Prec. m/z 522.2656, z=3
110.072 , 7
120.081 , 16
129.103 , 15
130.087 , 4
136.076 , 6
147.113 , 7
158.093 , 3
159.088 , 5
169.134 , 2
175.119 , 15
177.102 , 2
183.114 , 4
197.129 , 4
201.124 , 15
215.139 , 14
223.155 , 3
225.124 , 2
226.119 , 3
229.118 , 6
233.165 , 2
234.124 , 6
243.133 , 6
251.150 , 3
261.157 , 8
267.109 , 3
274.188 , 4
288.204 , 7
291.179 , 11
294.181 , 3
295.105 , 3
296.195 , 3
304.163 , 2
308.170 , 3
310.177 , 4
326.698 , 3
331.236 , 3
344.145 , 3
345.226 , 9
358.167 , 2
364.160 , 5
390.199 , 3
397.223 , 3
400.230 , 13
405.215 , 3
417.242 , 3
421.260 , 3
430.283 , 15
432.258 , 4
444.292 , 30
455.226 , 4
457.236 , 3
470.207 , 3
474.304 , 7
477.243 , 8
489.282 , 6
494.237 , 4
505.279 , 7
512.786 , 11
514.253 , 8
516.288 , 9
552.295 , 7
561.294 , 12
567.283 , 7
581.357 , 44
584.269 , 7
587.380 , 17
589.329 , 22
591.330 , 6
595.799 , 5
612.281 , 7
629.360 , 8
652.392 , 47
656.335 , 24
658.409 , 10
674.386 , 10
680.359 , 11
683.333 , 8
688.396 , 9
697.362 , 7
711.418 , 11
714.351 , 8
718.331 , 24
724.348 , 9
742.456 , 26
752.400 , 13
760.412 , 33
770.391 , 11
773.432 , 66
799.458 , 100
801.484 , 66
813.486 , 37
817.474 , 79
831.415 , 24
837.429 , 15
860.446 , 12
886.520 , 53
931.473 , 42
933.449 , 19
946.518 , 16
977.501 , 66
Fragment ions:
175.119	y1 +R
304.163	y2 +E
432.258	y3 +K
561.294	y4 +E
674.386	y5 +I
595.799	y9++
158.093	y1-NH3
457.236	y7-H2O++
234.124	a2
120.081	immonium F
Rank 1: NFLMQQEIEKER
Estimated confidence: 90%
Close rivals: -
Theoretical neutral mass: 1563.7715 Da
Share of listed intensity explained: 6%
Backbone bonds with an ion: 6 of 11
Organism: Toxoplasma gondii
Precursor neutral mass: 1563.775 Da
Stretches of unproven order: N1-L3, M4-E7

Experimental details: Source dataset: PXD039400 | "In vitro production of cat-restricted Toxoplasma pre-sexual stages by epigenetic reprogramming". Species in the dataset: Homo sapiens and Toxoplasma gondii RH. The sample: strain: RH AP2XII-1 mAID / AP2XI-2 mAID; material: infected human foreskin fibroblast cells; genotype: AP2XII-1 and AP2XI-2 conditional double knockdown (auxin-inducible degron); treatment: indole-3-acetic acid (AP2 depletion); time: 48 h; medium: DMEM with 10% fetal bovine serum. Proteolysis was carried out with trypsin. Measurements were performed with Q Exactive HF as the instrument.